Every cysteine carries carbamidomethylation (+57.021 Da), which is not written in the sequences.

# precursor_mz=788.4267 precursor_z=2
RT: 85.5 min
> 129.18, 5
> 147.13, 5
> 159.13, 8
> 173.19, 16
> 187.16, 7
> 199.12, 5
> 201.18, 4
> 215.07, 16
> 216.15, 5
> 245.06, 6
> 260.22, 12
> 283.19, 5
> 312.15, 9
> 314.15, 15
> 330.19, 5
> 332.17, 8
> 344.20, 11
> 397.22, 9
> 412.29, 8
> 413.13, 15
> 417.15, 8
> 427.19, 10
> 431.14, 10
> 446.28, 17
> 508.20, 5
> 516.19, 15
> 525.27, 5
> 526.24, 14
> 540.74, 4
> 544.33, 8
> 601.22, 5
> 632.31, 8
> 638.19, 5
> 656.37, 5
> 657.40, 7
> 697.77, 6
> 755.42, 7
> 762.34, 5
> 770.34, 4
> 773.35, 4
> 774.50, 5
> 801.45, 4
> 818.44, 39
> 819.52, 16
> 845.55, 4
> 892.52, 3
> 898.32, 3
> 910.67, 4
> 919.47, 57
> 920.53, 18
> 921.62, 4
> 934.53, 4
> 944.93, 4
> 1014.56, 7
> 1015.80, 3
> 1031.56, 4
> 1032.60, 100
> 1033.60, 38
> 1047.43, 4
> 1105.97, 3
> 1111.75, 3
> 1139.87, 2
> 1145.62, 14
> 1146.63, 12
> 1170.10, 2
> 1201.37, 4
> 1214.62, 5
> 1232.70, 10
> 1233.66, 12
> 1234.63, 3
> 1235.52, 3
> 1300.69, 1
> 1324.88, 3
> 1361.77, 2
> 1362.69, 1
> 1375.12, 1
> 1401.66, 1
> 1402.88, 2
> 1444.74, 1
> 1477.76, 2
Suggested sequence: VDQ(+0.98)SILTGESVSVLK [50%]; else VDQ(+0.98)SILTGESVSVIK [50%]
Observed mass: 1574.839 Da
Labelled peaks for the leading candidate:
  129.18 y(1)-H2O
  147.13 y(1)
  187.16 a(2)
  215.07 b(2)
  260.22 y(2)
  344.20 b(3)
  413.13 b(4)-H2O
  431.14 b(4)
  446.28 y(4)
  516.19 a(5)
  526.24 b(5)-H2O
  544.33 b(5)
  632.31 y(6)
  657.40 b(6)
  801.45 y(8)-NH3
  818.44 y(8)
  819.52 y(8) isotope
  919.47 y(9)
  920.53 y(9) isotope
  1031.56 b(10)
  1032.60 y(10)
  1033.60 y(10) isotope
  1145.62 y(11)
  1146.63 y(11) isotope
  1214.62 y(12)-H2O
  1232.70 y(12)
  1361.77 y(13)
  1362.69 y(13) isotope

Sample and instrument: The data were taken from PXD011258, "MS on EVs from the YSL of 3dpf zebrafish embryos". The sample was sourced from Danio rerio. The study characterises extracellular vesicles (exosomes) in zebrafish using CD63-pHluorin as a marker. EVs from cultured zebrafish fibroblasts were profiled first. Then EVs from dissociated 3 dpf embryos expressing CD63-pHluorin in the yolk syncytial layer were enriched by GFP-trap and compared with a background pull-down from non-expressing control embryos. Recorded for this sample: material: extracellular vesicles. Protease for the digest: trypsin. Acquisition details: instrument LTQ Orbitrap, fragmentation HCD. Fragment m/z values are accurate only to about 0.5.